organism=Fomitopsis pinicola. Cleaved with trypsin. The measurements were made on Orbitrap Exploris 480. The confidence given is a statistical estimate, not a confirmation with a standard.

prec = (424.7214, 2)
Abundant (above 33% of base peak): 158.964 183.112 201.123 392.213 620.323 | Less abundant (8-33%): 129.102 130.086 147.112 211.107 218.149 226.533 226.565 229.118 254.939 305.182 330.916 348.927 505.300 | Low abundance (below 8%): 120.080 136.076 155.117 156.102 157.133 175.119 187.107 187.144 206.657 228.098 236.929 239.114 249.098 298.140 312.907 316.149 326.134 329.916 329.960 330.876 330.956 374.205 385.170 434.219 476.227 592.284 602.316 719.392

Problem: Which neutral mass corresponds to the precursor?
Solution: By the relation M = (m/z − 1.00728) × 2, M is 847.428 Da.

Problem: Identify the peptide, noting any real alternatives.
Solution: EVDLSSAK
Confidence: firm
Alternative assignments: n/a

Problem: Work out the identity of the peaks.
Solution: 129.102 y1-H2O, 130.086 y1-NH3, 147.112 y1, 201.123 a2, 211.107 b2-H2O, 218.149 y2, 229.118 b2, 305.182 y3, 316.149 a3, 326.134 b3-H2O, 374.205 y4-H2O, 392.213 y4, 505.300 y5, 602.316 y6-H2O, 620.323 y6, 719.392 y7

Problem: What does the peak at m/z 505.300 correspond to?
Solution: It is y5 at m/z 505.300: the last 5 residues (LSSAK), charge 1+.

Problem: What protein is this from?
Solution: amidase (FOMPIDRAFT_1135903, S8F3P8, Fomitopsis schrenkii), residues 283 to 290.